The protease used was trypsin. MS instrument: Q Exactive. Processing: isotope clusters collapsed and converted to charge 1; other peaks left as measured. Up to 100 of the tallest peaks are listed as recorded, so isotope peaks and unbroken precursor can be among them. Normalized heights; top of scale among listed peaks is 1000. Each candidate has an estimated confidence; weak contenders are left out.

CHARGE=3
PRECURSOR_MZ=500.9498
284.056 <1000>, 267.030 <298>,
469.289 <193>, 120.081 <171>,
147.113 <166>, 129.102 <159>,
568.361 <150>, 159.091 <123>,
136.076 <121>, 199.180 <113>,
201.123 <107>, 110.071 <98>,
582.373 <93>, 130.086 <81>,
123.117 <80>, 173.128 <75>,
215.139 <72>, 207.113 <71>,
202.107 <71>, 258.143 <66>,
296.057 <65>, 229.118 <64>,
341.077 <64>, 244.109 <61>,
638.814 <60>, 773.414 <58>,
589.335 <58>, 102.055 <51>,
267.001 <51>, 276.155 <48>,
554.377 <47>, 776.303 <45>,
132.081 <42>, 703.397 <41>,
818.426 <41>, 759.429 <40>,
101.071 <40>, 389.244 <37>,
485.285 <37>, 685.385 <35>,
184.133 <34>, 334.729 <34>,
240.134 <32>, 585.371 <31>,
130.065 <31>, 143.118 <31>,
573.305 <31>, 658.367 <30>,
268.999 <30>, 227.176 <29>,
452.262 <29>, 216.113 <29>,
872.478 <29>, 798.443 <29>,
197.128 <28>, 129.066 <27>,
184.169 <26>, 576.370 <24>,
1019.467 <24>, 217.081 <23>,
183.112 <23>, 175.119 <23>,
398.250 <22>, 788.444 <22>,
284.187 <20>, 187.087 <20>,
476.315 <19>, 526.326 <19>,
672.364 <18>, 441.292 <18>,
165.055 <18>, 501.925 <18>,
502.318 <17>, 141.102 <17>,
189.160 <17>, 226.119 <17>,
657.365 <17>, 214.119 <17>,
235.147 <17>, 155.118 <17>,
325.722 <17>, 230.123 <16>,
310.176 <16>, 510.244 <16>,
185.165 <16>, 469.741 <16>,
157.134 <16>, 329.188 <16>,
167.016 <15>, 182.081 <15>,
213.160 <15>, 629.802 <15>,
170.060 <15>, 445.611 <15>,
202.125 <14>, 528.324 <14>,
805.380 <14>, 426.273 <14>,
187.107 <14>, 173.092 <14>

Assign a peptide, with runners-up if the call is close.
QRIALTDNSLIEK
Match probability: 0.99
Next best: none found

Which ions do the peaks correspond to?
147.113 y1+, 276.155 y2+, 389.244 y3+, 703.397 y6+, 818.426 y7+, 398.250 b3+, 469.289 b4+, 235.147 b4++, 582.373 b5+, 798.443 b7+, 129.102 y1-H2O+, 130.086 y1-NH3+, 258.143 y2-H2O+, 685.385 y6-H2O+, 452.262 b4-NH3+, 101.071 a1+, 441.292 a4+, 554.377 a5+, 102.055 imm. E

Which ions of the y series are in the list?
y1, y2, y3, y6 and y7.

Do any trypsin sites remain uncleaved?
The missed-cleavage count is 1, with no cut after R2.